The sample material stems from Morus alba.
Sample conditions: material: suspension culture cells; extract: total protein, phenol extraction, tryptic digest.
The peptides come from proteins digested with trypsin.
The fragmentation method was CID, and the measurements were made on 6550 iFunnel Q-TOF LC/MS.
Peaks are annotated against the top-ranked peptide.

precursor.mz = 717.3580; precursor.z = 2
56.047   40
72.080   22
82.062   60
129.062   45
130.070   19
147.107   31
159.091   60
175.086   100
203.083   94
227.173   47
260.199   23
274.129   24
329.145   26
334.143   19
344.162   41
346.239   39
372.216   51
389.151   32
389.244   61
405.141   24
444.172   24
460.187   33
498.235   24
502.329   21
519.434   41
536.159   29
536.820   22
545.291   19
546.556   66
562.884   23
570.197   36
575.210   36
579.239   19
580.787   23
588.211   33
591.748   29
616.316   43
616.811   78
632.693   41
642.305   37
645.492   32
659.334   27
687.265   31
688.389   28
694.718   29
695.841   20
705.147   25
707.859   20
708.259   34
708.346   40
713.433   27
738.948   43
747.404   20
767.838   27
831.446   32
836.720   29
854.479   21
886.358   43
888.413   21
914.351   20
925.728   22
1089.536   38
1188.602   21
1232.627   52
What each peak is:
y3	389.24
y4	502.33
y9	1089.54
y10 2+	580.79
y11 2+	616.32
b2	203.08
b5	460.19
b6	575.21
y3-NH3	372.22
b9-H2O	914.35
a2	175.09
p-H2O 2+	708.35
Suggested sequence: AMAADDIDEIKAK(carb) (confidence 65%); AMAADDIDEIK(carb)AK (confidence 20%)
Same sequence; the site is what is uncertain.
Protein: Heat shock 70 kDa protein, mitochondrial (L484_014800, W9SKK5)